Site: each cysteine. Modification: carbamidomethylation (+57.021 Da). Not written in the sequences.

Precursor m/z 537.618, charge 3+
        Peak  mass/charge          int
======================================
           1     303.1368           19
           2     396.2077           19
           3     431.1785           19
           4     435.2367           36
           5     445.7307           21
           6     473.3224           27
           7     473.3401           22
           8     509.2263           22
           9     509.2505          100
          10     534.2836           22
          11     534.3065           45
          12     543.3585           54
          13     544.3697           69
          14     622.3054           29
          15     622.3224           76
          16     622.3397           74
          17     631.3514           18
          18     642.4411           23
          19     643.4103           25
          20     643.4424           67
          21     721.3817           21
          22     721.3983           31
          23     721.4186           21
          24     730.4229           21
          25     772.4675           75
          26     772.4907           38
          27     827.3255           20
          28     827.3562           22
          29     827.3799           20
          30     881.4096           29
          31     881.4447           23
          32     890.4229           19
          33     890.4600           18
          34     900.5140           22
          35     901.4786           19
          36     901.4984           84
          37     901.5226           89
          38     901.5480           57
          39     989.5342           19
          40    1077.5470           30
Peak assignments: y_4 = 509.25; y_5 = 622.32; b_5 = 534.31; b_4 = 435.24; y_6 = 721.40; y_9 = 1077.55; y_7 = 881.44; b_8²⁺ = 445.73; b_7 = 730.42; b_9 = 989.53; b_6 = 631.35; b_8 = 890.46
Putative peptide: VPTHVPVCVLGNYR (99%)
Calculated monoisotopic mass: 1609.8399 Da | Observed mass: 1609.832 Da

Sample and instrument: Sample organism: Homo sapiens. The peptides come from proteins digested with trypsin. MS used: TripleTOF 5600.